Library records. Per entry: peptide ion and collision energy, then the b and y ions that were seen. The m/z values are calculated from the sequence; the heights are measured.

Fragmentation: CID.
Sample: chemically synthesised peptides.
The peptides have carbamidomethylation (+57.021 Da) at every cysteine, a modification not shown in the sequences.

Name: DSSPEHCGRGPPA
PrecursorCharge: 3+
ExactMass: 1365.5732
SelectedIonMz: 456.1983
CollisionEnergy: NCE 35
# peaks
peak_mz = 187.108 | I = 1.1 | ann = y2
peak_mz = 203.066 | I = 7.8 | ann = b2
peak_mz = 249.145 | I = 0.1 | ann = y5++
peak_mz = 277.656 | I = 0.1 | ann = y6++
peak_mz = 284.160 | I = 0.4 | ann = y3
peak_mz = 290.098 | I = 1.5 | ann = b3
peak_mz = 327.130 | I = 0.1 | ann = b6++
peak_mz = 341.182 | I = 0.5 | ann = y4
peak_mz = 357.671 | I = 1.1 | ann = y7++
peak_mz = 387.151 | I = 0.2 | ann = b4
peak_mz = 407.145 | I = 0.1 | ann = b7++
peak_mz = 426.201 | I = 2.1 | ann = y8++
peak_mz = 435.656 | I = 1.3 | ann = b8++
peak_mz = 490.722 | I = 2.5 | ann = y9++
peak_mz = 497.283 | I = 0.1 | ann = y5
peak_mz = 513.707 | I = 0.3 | ann = b9++
peak_mz = 516.194 | I = 0.2 | ann = b5
peak_mz = 539.248 | I = 100.0 | ann = y10++
peak_mz = 542.217 | I = 0.8 | ann = b10++
peak_mz = 554.305 | I = 0.5 | ann = y6
peak_mz = 582.764 | I = 65.3 | ann = y11++
peak_mz = 590.744 | I = 5.5 | ann = b11++
peak_mz = 626.280 | I = 2.2 | ann = y12++
peak_mz = 639.270 | I = 0.8 | ann = b12++
peak_mz = 653.253 | I = 0.1 | ann = b6
peak_mz = 714.335 | I = 0.6 | ann = y7
peak_mz = 813.283 | I = 0.1 | ann = b7
peak_mz = 851.394 | I = 0.2 | ann = y8
peak_mz = 980.437 | I = 0.1 | ann = y9
peak_mz = 1026.406 | I = 0.1 | ann = b9
$$$$

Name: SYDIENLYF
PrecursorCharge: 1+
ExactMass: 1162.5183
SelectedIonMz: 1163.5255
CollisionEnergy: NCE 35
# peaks
peak_mz = 329.150 | I = 0.3 | ann = y2
peak_mz = 366.130 | I = 1.7 | ann = b3
peak_mz = 442.234 | I = 0.9 | ann = y3
peak_mz = 479.214 | I = 1.8 | ann = b4
peak_mz = 556.277 | I = 2.1 | ann = y4
peak_mz = 608.256 | I = 3.0 | ann = b5
peak_mz = 685.319 | I = 4.2 | ann = y5
peak_mz = 722.299 | I = 6.9 | ann = b6
peak_mz = 798.403 | I = 1.4 | ann = y6
peak_mz = 835.383 | I = 78.8 | ann = b7
peak_mz = 913.430 | I = 1.3 | ann = y7
peak_mz = 998.447 | I = 100.0 | ann = b8
peak_mz = 1076.494 | I = 0.1 | ann = y8
$$$$

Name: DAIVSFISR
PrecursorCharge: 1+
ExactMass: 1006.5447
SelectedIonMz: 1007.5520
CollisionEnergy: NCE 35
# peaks
peak_mz = 300.155 | I = 1.2 | ann = b3
peak_mz = 375.235 | I = 1.4 | ann = y3
peak_mz = 399.224 | I = 1.0 | ann = b4
peak_mz = 486.256 | I = 0.9 | ann = b5
peak_mz = 522.303 | I = 1.7 | ann = y4
peak_mz = 609.336 | I = 2.3 | ann = y5
peak_mz = 633.324 | I = 2.9 | ann = b6
peak_mz = 708.404 | I = 1.7 | ann = y6
peak_mz = 746.408 | I = 1.7 | ann = b7
peak_mz = 821.488 | I = 2.0 | ann = y7
peak_mz = 833.440 | I = 0.6 | ann = b8
peak_mz = 892.525 | I = 100.0 | ann = y8
$$$$

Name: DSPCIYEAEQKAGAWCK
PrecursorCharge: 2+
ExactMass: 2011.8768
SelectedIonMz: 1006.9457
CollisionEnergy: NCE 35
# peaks
peak_mz = 307.143 | I = 4.1 | ann = y2
peak_mz = 460.150 | I = 2.8 | ann = b4
peak_mz = 493.223 | I = 9.1 | ann = y3
peak_mz = 539.261 | I = 0.1 | ann = y9++
peak_mz = 564.260 | I = 3.5 | ann = y4
peak_mz = 573.234 | I = 3.4 | ann = b5
peak_mz = 621.281 | I = 16.7 | ann = y5
peak_mz = 639.301 | I = 1.5 | ann = y11++
peak_mz = 692.318 | I = 22.3 | ann = y6
peak_mz = 696.809 | I = 0.7 | ann = b12++
peak_mz = 720.832 | I = 3.4 | ann = y12++
peak_mz = 736.297 | I = 5.8 | ann = b6
peak_mz = 760.838 | I = 0.9 | ann = b14++
peak_mz = 777.375 | I = 4.1 | ann = y13++
peak_mz = 820.413 | I = 18.7 | ann = y7
peak_mz = 853.878 | I = 1.5 | ann = b15++
peak_mz = 857.390 | I = 5.4 | ann = y14++
peak_mz = 865.340 | I = 5.8 | ann = b7
peak_mz = 905.916 | I = 100.0 | ann = y15++
peak_mz = 933.893 | I = 7.2 | ann = b16++
peak_mz = 936.377 | I = 5.6 | ann = b8
peak_mz = 948.472 | I = 19.6 | ann = y8
peak_mz = 949.432 | I = 67.3 | ann = y16++
peak_mz = 1065.419 | I = 8.3 | ann = b9
peak_mz = 1077.515 | I = 18.4 | ann = y9
peak_mz = 1148.552 | I = 30.4 | ann = y10
peak_mz = 1193.478 | I = 5.0 | ann = b10
peak_mz = 1277.594 | I = 29.7 | ann = y11
peak_mz = 1321.573 | I = 2.5 | ann = b11
peak_mz = 1392.610 | I = 9.7 | ann = b12
peak_mz = 1440.658 | I = 40.5 | ann = y12
peak_mz = 1449.631 | I = 2.7 | ann = b13
peak_mz = 1520.669 | I = 6.9 | ann = b14
peak_mz = 1553.742 | I = 5.8 | ann = y13
peak_mz = 1706.748 | I = 4.1 | ann = b15
peak_mz = 1713.772 | I = 2.1 | ann = y14
peak_mz = 1810.825 | I = 0.2 | ann = y15
peak_mz = 1866.779 | I = 1.6 | ann = b16
$$$$

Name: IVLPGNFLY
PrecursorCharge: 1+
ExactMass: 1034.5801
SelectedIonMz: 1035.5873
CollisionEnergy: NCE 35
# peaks
peak_mz = 295.165 | I = 0.1 | ann = y2
peak_mz = 326.244 | I = 0.1 | ann = b3
peak_mz = 423.297 | I = 0.1 | ann = b4
peak_mz = 442.234 | I = 0.3 | ann = y3
peak_mz = 556.277 | I = 0.3 | ann = y4
peak_mz = 594.361 | I = 3.7 | ann = b6
peak_mz = 613.298 | I = 0.2 | ann = y5
peak_mz = 710.351 | I = 45.3 | ann = y6
peak_mz = 741.429 | I = 34.5 | ann = b7
peak_mz = 823.435 | I = 100.0 | ann = y7
peak_mz = 854.513 | I = 52.8 | ann = b8
peak_mz = 922.503 | I = 0.4 | ann = y8
$$$$

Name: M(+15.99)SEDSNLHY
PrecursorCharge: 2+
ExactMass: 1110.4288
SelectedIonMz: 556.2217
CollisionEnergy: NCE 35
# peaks
peak_mz = 182.081 | I = 11.7 | ann = y1
peak_mz = 235.075 | I = 38.7 | ann = b2
peak_mz = 317.153 | I = 1.3 | ann = y5++
peak_mz = 319.140 | I = 41.4 | ann = y2
peak_mz = 364.117 | I = 34.9 | ann = b3
peak_mz = 374.667 | I = 2.0 | ann = y6++
peak_mz = 432.224 | I = 20.1 | ann = y3
peak_mz = 439.188 | I = 3.9 | ann = y7++
peak_mz = 465.685 | I = 82.8 | ann = b8++
peak_mz = 479.144 | I = 28.1 | ann = b4
peak_mz = 482.704 | I = 2.5 | ann = y8++
peak_mz = 546.267 | I = 18.5 | ann = y4
peak_mz = 566.176 | I = 4.1 | ann = b5
peak_mz = 633.299 | I = 55.1 | ann = y5
peak_mz = 680.219 | I = 3.9 | ann = b6
peak_mz = 748.326 | I = 100.0 | ann = y6
peak_mz = 793.303 | I = 14.6 | ann = b7
peak_mz = 877.369 | I = 69.4 | ann = y7
peak_mz = 930.362 | I = 15.2 | ann = b8
peak_mz = 964.401 | I = 21.2 | ann = y8
$$$$

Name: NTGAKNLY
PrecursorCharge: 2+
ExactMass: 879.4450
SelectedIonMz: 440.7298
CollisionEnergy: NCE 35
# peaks
peak_mz = 182.081 | I = 41.7 | ann = y1
peak_mz = 216.098 | I = 40.1 | ann = b2
peak_mz = 269.155 | I = 0.4 | ann = y4++
peak_mz = 273.119 | I = 2.8 | ann = b3
peak_mz = 295.165 | I = 3.7 | ann = y2
peak_mz = 333.184 | I = 0.8 | ann = y6++
peak_mz = 344.156 | I = 6.4 | ann = b4
peak_mz = 350.193 | I = 8.0 | ann = b7++
peak_mz = 383.708 | I = 7.2 | ann = y7++
peak_mz = 409.208 | I = 6.2 | ann = y3
peak_mz = 472.251 | I = 1.0 | ann = b5
peak_mz = 537.303 | I = 9.5 | ann = y4
peak_mz = 586.294 | I = 4.3 | ann = b6
peak_mz = 608.340 | I = 7.5 | ann = y5
peak_mz = 665.362 | I = 100.0 | ann = y6
peak_mz = 699.378 | I = 72.0 | ann = b7
peak_mz = 766.409 | I = 1.2 | ann = y7
$$$$